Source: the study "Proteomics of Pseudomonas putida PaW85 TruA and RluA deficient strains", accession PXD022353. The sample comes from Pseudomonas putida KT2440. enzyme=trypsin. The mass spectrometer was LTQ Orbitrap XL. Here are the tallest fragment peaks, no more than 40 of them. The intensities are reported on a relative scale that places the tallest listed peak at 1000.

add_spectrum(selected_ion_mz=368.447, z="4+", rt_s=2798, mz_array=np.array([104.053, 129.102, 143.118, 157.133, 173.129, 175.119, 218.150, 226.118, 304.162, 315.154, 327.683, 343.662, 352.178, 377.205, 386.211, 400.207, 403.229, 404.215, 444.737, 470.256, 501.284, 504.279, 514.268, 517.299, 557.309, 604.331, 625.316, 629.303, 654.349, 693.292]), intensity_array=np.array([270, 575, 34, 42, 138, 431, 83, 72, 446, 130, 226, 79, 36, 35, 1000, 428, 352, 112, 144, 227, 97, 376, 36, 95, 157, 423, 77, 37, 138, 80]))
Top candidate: RNDKDGIPATVER
Assignment confidence: 99%
Mods: none; Elemental formula: C60H103N21O22; Calculated monoisotopic mass: 1469.7587 Da; Bonds covered: 8 of 12; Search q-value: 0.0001; Protein match: Large ribosomal subunit protein uL2 (rplB, Q88QN2); Residues: 69-81; Protein's organism: Pseudomonas putida; Neutral mass: 1469.759 Da; Stretches of unproven order: R1-K4, P8-A9
Annotated peaks:
175.119,y1+
304.162,y2+
315.154,b5++
327.683,y6-H2O++
343.662,b6++
400.207,b7++
403.229,y3+
504.279,y4+
514.268,b4+
557.309,y5-H2O+
629.303,b5+
654.349,y6-H2O+